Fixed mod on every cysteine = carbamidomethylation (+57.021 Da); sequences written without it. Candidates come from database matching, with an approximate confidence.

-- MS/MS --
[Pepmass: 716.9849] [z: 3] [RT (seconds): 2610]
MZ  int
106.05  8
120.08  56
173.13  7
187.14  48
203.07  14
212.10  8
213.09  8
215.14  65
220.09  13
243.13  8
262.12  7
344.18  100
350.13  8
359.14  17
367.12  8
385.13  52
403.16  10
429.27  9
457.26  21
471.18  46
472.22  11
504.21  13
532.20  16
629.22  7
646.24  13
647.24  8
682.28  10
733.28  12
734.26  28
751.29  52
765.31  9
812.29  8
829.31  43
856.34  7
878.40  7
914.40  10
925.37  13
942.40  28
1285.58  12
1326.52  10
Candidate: TLEIPGNSDPNM[Oxidation]IPDGDFNS (very likely) / TLEIP[Oxidation]GNSDPNMIPDGDFNS (long shot)
The site of the modification is ambiguous.
PTMs: oxidation on M12; Precursor mass error: +0.5 ppm; Backbone bonds with an ion: 7 of 19; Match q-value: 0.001; Stretches of unproven order: T1-L2, P5-M12, P14-F18
Ions assigned (first sequence): 106.05 -> y1, 120.08 -> immonium F, 187.14 -> a2, 203.07 -> y2-NH3, 212.10 -> internal PN, 213.09 -> internal DP, 215.14 -> b2, 220.09 -> y2, 243.13 -> internal LE, 262.12 -> internal FN, 344.18 -> b3, 350.13 -> y3-NH3, 359.14 -> internal PNM[Oxidation], 385.13 -> internal PDGD, 429.27 -> a4, 457.26 -> b4, 471.18 -> internal PGNSD, 472.22 -> internal PNM[Oxidation]I, 532.20 -> internal PDGDF, 646.24 -> internal PDGDFN, 733.28 -> y7-H2O, 734.26 -> y7-NH3, 751.29 -> y7, 1285.58 -> b12

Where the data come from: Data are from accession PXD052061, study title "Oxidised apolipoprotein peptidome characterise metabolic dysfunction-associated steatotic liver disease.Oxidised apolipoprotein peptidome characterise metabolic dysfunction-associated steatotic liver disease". Organism(s): Homo sapiens. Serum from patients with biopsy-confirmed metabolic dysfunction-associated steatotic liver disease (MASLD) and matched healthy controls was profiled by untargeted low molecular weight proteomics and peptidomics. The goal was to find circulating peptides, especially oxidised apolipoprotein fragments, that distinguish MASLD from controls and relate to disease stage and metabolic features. The sample: material: serum. These are peptides measured without any protease digest. Source instrument: Q Exactive.